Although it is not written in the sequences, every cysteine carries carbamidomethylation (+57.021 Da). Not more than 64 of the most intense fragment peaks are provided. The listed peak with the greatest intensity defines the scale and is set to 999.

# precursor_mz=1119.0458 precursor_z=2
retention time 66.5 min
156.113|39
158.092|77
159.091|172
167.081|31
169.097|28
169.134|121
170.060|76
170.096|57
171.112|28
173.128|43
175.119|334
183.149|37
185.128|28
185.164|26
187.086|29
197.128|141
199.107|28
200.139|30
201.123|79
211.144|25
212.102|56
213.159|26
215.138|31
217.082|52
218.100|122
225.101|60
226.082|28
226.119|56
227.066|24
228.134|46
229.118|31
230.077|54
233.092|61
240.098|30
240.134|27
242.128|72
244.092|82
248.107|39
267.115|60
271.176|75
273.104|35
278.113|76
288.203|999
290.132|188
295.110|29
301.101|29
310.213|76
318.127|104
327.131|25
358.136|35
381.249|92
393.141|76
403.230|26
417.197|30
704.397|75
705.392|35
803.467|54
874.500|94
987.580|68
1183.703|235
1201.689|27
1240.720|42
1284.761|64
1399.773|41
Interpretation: WMYNDQDTPVIAVSLTDIR
Confidence: 99%
Alternatives: n/a
Error: -2.8 ppm; Share of listed intensity explained: 77%; Cleavages seen: 11 of 18; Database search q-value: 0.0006; Termini: one end was not made by the enzyme
Ions assigned: 288.203 = y(2), 175.119 = y(1), 1183.703 = y(11), 290.132 = a(2), 159.091 = immonium W, 197.128 = int. PV, 169.134 = int. PV-CO, 318.127 = b(2), 874.500 = y(8), 381.249 = int. PVIA, 244.092 = int. DQ, 201.123 = int. SL, 158.092 = y(1)-NH3, 310.213 = int. PVI, 278.113 = int. YN, 393.141 = int. YND, 271.176 = y(2)-NH3, 704.397 = y(6), 987.580 = y(9), 1284.761 = y(12), 267.115 = int. MY-CO, 803.467 = y(7), 230.077 = int. ND, 217.082 = int. DT, 173.128 = int. SL-CO, 1399.773 = y(13), 358.136 = int. NDQ, 215.138 = int. LT, 229.118 = int. DI, 417.197 = int. SLTD, 295.110 = int. MY, 199.107 = int. TP, 171.112 = int. AV, 185.128 = int. IA, 185.164 = int. VI-CO, 213.159 = int. VI, 403.230 = y(3)

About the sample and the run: Digested with trypsin. These are HCD spectra.